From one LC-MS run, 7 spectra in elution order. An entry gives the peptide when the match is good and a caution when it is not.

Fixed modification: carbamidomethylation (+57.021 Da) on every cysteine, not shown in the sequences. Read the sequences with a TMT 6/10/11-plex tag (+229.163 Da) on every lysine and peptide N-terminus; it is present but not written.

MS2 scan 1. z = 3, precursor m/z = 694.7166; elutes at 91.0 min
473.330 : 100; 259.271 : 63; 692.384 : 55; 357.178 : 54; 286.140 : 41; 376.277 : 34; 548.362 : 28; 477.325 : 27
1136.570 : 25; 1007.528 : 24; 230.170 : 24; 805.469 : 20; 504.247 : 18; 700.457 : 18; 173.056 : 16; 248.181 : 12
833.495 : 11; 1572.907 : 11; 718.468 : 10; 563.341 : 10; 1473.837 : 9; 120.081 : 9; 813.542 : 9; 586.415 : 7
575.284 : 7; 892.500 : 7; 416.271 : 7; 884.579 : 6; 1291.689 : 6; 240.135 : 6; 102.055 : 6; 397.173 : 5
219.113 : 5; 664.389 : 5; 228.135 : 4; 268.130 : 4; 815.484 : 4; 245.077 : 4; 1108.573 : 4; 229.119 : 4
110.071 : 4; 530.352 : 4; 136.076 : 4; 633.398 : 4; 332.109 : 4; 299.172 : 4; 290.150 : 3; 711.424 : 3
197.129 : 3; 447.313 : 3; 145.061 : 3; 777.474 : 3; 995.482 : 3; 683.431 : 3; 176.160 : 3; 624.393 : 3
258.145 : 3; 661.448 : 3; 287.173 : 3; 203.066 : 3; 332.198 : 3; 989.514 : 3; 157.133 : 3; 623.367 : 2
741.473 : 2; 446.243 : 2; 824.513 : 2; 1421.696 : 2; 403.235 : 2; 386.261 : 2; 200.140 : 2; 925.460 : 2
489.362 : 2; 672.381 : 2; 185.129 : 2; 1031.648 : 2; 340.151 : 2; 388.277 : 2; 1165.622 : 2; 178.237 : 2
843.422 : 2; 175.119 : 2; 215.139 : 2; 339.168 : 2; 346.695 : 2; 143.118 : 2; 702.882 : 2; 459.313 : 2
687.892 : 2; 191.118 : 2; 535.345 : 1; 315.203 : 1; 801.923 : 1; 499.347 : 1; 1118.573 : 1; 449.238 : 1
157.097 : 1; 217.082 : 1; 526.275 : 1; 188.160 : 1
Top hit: SVFEISDEIN(+0.98)GLATK
Est. probability: 99%
Peak assignments: E immonium = 102.06 | F immonium = 120.08 | cleaved tag = 230.17 | int IN(+0.98)G = 286.14 | int SDE = 332.11 | int N(+0.98)GLA = 357.18 | y1 = 376.28 | a2 = 388.28 | b2 = 416.27 | y2-H2O = 459.31 | y2 = 477.33 | y3-H2O = 530.35 | a3 = 535.35 | y3 = 548.36 | b3 = 563.34 | y4 = 661.45 | a4 = 664.39 | b4 = 692.38 | y5-H2O = 700.46 | y5 = 718.47 | a5 = 777.47 | b5 = 805.47 | y6-H2O = 815.48 | y6 = 833.50 | b6 = 892.50 | b7-H2O = 989.51 | b7 = 1007.53 | a8 = 1108.57 | b8 = 1136.57 | b11 = 1421.70

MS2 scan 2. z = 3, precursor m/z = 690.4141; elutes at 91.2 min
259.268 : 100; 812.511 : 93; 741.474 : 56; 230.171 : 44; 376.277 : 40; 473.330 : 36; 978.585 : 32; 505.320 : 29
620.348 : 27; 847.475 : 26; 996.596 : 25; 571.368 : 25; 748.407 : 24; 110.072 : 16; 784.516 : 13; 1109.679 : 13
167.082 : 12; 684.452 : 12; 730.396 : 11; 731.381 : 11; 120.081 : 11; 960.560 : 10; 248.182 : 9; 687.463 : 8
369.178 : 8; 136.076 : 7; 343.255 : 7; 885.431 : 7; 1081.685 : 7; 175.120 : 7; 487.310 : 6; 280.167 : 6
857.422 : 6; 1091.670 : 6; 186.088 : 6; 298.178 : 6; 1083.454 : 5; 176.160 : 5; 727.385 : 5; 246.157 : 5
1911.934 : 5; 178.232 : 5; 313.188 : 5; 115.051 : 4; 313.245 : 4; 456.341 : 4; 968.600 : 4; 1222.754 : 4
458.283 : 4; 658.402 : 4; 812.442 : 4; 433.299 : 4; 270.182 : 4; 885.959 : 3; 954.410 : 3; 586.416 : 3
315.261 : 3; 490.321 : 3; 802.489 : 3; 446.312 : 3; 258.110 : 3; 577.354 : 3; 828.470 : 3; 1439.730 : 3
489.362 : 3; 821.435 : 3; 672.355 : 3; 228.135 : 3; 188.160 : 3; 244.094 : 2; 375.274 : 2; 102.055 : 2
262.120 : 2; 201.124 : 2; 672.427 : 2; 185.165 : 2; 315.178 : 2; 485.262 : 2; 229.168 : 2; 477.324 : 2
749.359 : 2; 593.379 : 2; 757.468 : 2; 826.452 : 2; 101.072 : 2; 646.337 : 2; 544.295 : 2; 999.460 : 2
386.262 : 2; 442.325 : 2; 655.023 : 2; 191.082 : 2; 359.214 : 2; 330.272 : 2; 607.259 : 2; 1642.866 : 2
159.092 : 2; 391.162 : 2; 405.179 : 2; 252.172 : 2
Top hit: LLDLGAPSIIVQN(+0.98)EK
Est. probability: 99%
Peak assignments: Q immonium = 101.07 | E immonium = 102.06 | int SI = 201.12 | int VQ = 228.14 | cleaved tag = 230.17 | int QN(+0.98) = 244.09 | int PSI-H2O = 280.17 | int PSI = 298.18 | a1 = 315.26 | b1 = 343.26 | y1 = 376.28 | b2 = 456.34 | y2-H2O = 487.31 | y2 = 505.32 | b3 = 571.37 | y3 = 620.35 | b4 = 684.45 | y4-H2O = 730.40 | y4-NH3 = 731.38 | b5 = 741.47 | y4 = 748.41 | a6 = 784.52 | b6 = 812.51 | y5 = 847.48 | y6 = 960.56 | a8 = 968.60 | b8-H2O = 978.59 | b8 = 996.60 | a9 = 1081.69 | b9-H2O = 1091.67 | b9 = 1109.68

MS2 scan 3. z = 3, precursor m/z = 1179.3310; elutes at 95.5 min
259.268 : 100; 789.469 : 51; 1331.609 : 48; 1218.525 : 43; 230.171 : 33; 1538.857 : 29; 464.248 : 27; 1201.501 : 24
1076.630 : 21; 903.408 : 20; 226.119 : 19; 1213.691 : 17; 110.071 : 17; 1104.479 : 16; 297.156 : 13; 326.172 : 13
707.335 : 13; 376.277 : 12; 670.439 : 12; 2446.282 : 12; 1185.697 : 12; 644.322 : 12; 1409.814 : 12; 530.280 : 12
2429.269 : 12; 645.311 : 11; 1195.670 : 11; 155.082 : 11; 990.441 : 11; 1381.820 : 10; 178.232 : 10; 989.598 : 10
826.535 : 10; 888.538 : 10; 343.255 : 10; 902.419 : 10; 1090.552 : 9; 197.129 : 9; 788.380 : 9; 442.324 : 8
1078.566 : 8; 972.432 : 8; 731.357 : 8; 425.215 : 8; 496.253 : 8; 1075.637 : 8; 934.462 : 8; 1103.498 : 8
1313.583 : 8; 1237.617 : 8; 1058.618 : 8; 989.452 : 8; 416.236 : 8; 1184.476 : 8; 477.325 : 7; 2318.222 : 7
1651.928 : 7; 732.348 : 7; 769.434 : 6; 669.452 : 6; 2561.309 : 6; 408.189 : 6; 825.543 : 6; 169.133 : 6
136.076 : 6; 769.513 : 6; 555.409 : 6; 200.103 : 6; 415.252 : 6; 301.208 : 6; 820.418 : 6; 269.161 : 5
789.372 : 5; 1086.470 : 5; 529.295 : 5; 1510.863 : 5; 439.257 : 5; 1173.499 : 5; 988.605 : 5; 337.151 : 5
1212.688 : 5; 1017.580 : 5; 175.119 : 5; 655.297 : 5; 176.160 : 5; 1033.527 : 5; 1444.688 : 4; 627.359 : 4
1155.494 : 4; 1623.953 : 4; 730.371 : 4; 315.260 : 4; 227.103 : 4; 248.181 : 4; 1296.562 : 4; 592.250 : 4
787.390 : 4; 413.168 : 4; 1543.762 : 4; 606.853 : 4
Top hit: LVLN(+0.98)VGYSHPVEIVPEEGIEIEVPSQTK selected as M+1
Est. probability: 85%
Peak assignments: H immonium = 110.07 | Y immonium = 136.08 | cleaved tag = 230.17 | a1 = 315.26 | int PVE = 326.17 | b1 = 343.26 | y1 = 376.28 | int PEEG = 413.17 | int PVEI = 439.26 | b2 = 442.32 | y2 = 477.33 | b3 = 555.41 | int PEEGIE = 655.30 | b4 = 670.44 | b5 = 769.51 | y5 = 789.47 | b6 = 826.54 | y6 = 888.54 | b7 = 989.60 | y7 = 1017.58 | b8-H2O = 1058.62 | b8 = 1076.63 | b9-H2O = 1195.67 | b9 = 1213.69 | b11 = 1409.81 | b12 = 1538.86 | b13 = 1651.93

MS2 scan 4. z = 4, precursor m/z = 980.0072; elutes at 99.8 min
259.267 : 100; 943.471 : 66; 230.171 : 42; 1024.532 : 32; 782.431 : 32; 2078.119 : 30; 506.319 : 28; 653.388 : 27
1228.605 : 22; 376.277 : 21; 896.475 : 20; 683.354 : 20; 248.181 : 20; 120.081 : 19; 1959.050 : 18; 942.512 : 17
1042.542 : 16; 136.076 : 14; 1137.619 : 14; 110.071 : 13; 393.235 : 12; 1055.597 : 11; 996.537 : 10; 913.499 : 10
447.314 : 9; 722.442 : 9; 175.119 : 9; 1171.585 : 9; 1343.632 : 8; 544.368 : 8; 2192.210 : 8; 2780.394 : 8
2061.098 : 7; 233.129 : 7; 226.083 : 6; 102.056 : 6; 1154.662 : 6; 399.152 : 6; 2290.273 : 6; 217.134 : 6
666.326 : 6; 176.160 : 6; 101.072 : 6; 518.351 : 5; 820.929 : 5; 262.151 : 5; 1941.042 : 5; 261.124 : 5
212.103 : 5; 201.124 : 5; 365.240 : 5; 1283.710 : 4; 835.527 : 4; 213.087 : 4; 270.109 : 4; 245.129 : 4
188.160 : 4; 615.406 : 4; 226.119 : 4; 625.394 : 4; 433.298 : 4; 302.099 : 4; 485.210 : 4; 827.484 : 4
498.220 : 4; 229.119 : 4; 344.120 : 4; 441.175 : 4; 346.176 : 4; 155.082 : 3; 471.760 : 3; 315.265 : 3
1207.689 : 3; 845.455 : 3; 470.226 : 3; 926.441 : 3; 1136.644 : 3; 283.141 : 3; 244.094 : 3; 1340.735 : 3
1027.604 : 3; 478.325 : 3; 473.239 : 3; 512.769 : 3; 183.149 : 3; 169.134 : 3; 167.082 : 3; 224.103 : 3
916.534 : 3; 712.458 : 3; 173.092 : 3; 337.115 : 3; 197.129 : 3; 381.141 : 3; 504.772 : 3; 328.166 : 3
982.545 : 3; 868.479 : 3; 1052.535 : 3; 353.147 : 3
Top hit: YIFENQLPGSLKDDIVEGPN(+0.98)GEVPYPFTYR
Est. probability: 90%
Peak assignments: Q immonium = 101.07 | E immonium = 102.06 | F immonium = 120.08 | Y immonium = 136.08 | int PG = 155.08 | int VP-CO = 169.13 | y1 = 175.12 | int VP = 197.13 | int SL = 201.12 | int PN(+0.98) = 213.09 | int PF-CO = 217.13 | int EN-H2O = 226.08 | int DI = 229.12 | cleaved tag = 230.17 | int PY-CO = 233.13 | int EN = 244.09 | int PF = 245.13 | int PY = 261.12 | int GPN(+0.98) = 270.11 | int N(+0.98)GE = 302.10 | int PFT-H2O = 328.17 | int PFT = 346.18 | a1 = 365.24 | b1 = 393.24 | int EGPN(+0.98) = 399.15 | a2 = 478.33 | int PN(+0.98)GEV = 498.22 | b2 = 506.32 | y8-H2O++ = 512.77 | int GSLK = 615.41 | a3 = 625.39 | b3 = 653.39 | y5-NH3 = 666.33 | y5 = 683.35 | int PGSLK = 712.46 | b4 = 782.43 | int PGSLKD = 827.48 | a5 = 868.48 | b5 = 896.48 | y7-NH3 = 926.44 | y7 = 943.47 | b13++ = 982.55 | a6 = 996.54 | b6 = 1024.53 | y8 = 1042.54 | b7 = 1137.62 | y9 = 1171.59 | y10 = 1228.61 | y11 = 1343.63 | b14-H2O = 2061.10 | b15 = 2192.21 | y23 = 2780.39

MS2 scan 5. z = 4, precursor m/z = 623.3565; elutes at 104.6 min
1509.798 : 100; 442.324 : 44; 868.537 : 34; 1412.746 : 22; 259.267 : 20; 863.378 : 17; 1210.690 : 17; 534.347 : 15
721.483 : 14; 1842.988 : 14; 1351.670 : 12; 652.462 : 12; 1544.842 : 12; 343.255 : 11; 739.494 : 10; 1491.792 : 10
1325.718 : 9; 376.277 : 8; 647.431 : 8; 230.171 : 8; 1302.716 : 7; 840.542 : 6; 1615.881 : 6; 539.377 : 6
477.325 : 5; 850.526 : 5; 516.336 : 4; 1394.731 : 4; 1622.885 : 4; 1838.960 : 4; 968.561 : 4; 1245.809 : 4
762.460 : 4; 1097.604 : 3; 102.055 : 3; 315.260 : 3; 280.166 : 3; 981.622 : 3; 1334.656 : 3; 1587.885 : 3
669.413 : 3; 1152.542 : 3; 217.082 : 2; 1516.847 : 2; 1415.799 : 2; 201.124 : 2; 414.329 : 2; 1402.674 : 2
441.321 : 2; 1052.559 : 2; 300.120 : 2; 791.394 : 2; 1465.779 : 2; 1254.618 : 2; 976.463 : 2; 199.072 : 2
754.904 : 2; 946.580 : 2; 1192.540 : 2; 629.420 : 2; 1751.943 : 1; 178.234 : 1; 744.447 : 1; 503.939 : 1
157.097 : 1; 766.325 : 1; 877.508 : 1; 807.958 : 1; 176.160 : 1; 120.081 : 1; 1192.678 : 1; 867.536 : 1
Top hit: IVPISEIPSDLEAIDIGTK + a sodium ion in place of a proton (+21.982 Da) (site open)
Est. probability: 90%
Peak assignments: E immonium = 102.06 | int SE-H2O = 199.07 | int IS = 201.12 | int SE = 217.08 | cleaved tag = 230.17 | int PSD = 300.12 | a1 = 315.26 | b1 = 343.26 | y1 = 376.28 | a2 = 414.33 | b2 = 442.32 | y2 = 477.33 | y3-H2O = 516.34 | y3 = 534.35 | b3 = 539.38 | y4-H2O = 629.42 | y4 = 647.43 | b4 = 652.46 | b5-H2O = 721.48 | b5 = 739.49 | y5-H2O = 744.45 | y5 = 762.46 | a6 = 840.54 | b6-H2O = 850.53 | b6 = 868.54 | y7 = 946.58 | b7 = 981.62 | y8 = 1097.60 | y9-H2O = 1192.68 | y9 = 1210.69 | y10 = 1325.72 | y11-H2O = 1394.73 | y11 = 1412.75 | y12-H2O = 1491.79 | y12 = 1509.80 | a12 = 1516.85 | b12 = 1544.84 | a13 = 1587.89 | b13 = 1615.88 | y13 = 1622.89 | y14 = 1751.94 | y15 = 1838.96

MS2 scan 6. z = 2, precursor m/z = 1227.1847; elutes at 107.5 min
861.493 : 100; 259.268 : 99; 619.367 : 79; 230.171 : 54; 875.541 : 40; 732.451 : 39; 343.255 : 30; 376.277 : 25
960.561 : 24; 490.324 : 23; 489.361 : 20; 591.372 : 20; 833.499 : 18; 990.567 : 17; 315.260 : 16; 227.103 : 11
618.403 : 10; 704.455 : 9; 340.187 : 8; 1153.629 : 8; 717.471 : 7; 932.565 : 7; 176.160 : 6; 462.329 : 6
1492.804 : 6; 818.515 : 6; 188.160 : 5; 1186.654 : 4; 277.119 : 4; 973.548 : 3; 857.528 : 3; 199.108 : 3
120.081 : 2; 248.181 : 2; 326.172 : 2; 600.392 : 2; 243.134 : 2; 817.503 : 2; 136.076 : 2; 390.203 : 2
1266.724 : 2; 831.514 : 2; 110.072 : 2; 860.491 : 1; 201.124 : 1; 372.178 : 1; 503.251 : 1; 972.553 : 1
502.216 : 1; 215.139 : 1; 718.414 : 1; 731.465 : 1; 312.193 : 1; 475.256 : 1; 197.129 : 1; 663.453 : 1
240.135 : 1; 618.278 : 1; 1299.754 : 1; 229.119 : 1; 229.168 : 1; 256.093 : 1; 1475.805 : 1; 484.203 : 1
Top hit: LFEIEVPEIYDGTVELK selected as M+1
Est. probability: 99%
Peak assignments: F immonium = 120.08 | Y immonium = 136.08 | int VP = 197.13 | int PE-CO = 199.11 | int TV = 201.12 | int EI-CO = 215.14 | int PE = 227.10 | int EV = 229.12 | cleaved tag = 230.17 | int EI = 243.13 | int FE = 277.12 | a1 = 315.26 | int EVP = 326.17 | int PEI = 340.19 | b1 = 343.26 | int EIE = 372.18 | y1 = 376.28 | int FEI = 390.20 | a2 = 462.33 | y2 = 489.36 | b2 = 490.32 | int PEIY = 503.25 | a3 = 591.37 | y3-H2O = 600.39 | int PEIYD = 618.28 | y3 = 618.40 | b3 = 619.37 | a4 = 704.46 | y4 = 717.47 | b4 = 732.45 | y5 = 818.52 | a5 = 833.50 | y6-H2O = 857.53 | b5 = 861.49 | y6 = 875.54 | a6 = 932.57 | b6 = 960.56 | y7-H2O = 972.55 | y7-NH3 = 973.55 | y7 = 990.57 | y8 = 1153.63 | b8 = 1186.65 | y9 = 1266.72 | y11 = 1492.80

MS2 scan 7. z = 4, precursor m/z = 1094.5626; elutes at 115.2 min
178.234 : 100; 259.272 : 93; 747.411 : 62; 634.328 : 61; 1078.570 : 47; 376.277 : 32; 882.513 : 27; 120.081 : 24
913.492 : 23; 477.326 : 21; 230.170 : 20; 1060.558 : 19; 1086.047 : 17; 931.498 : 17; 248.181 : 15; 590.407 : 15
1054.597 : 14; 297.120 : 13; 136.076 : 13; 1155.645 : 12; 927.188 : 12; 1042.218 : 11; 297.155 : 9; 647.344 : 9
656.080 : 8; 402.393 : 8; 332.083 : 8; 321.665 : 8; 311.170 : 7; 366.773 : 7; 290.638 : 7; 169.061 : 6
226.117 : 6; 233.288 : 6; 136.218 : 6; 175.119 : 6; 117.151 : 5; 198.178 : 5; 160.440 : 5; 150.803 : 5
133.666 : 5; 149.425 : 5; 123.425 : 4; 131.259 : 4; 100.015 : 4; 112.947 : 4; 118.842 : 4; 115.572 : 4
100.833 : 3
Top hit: TSTDLPSFPALQEDTECDVTIIGGGITGITTAYELTK selected as M+2
Est. probability: 75%
Could also be: TSTDLPSFPALQ(+0.98)EDTECDVTIIGGGITGITTAYELTK selected as M+1 15%
The 1 Da shift has two readings: isotope or deamidation.
Peak assignments for the leading candidate: F immonium = 120.08 | Y immonium = 136.08 | cleaved tag = 230.17 | y1 = 376.28 | y2 = 477.33 | y3 = 590.41 | b4 = 634.33 | b5 = 747.41 | y5 = 882.51 | b7-H2O = 913.49 | b7 = 931.50 | y7 = 1054.60 | b8-H2O = 1060.56 | b8 = 1078.57 | y8 = 1155.65

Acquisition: Organism: Bacillus subtilis PY79. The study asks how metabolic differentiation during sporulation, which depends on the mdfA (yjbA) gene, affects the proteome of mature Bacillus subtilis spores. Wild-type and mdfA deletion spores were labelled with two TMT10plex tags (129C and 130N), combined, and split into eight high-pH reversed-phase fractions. Recorded for this sample: strain: PY79; material: mature spores; extract: high pH reversed-phase peptide fraction; fraction: 4. Protein cleavage by trypsin. Acquired on Orbitrap Fusion.